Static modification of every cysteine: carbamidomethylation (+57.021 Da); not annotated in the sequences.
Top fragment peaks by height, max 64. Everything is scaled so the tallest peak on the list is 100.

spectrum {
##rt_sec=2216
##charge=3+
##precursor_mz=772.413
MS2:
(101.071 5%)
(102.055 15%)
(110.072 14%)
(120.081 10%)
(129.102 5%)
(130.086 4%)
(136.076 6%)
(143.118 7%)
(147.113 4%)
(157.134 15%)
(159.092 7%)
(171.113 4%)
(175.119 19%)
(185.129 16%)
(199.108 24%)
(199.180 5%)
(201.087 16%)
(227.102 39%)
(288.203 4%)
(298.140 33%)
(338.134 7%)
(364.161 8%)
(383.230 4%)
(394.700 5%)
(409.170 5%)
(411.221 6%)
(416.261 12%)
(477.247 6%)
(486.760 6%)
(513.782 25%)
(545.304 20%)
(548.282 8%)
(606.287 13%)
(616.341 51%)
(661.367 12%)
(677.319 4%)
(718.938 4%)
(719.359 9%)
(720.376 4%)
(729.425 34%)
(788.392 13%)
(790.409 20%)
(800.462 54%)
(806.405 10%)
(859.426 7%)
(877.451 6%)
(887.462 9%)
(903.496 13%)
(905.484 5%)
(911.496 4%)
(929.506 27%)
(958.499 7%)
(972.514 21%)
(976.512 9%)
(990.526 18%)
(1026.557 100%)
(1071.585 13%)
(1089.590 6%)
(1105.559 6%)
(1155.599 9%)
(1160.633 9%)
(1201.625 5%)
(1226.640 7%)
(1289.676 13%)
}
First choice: IAPEHLELSVAEPEALAEQIR
Confidence in the match: 0.99
PTMs: none
Theoretical neutral mass: 2314.2169 Da
Explained intensity: 82%
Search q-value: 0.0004
From protein: Histidinol dehydrogenase (hisD, A0A177MWP5)
Protein positions: 329-349
Measured neutral mass: 2314.217 Da
Matched peaks: 175.119 -> y1; 288.203 -> y2; 416.261 -> y3; 545.304 -> y4; 616.341 -> y5; 729.425 -> y6; 800.462 -> y7; 929.506 -> y8; 1026.557 -> y9; 513.782 -> y9++; 1155.599 -> y10; 1226.640 -> y11; 185.129 -> b2; 411.221 -> b4; 548.282 -> b5; 661.367 -> b6; 790.409 -> b7; 903.496 -> b8; 990.526 -> b9; 1089.590 -> b10; 1160.633 -> b11; 1289.676 -> b12; 911.496 -> y8-H2O; 972.514 -> b9-H2O; 486.760 -> b9-H2O++; 1071.585 -> b10-H2O; 157.134 -> a2; 383.230 -> a4; 143.118 -> internal-VA-CO; 171.113 -> internal-VA; 199.108 -> internal-PE-CO; 201.087 -> internal-AE; 227.102 -> internal-PE; 298.140 -> internal-APE; 364.161 -> internal-PEH; 477.247 -> internal-PEHL; 606.287 -> internal-PEHLE; 101.071 -> immonium Q; 102.055 -> immonium E; 110.072 -> immonium H

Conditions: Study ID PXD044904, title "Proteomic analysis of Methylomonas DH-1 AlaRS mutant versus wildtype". Derived from Methylomonas sp. Experimental condition: strain: DH-1; material: cells; medium: nitrate mineral salts medium with 20% methane. Digested with trypsin. The measurements used Q Exactive Plus as the mass spectrometer and HCD for fragmentation.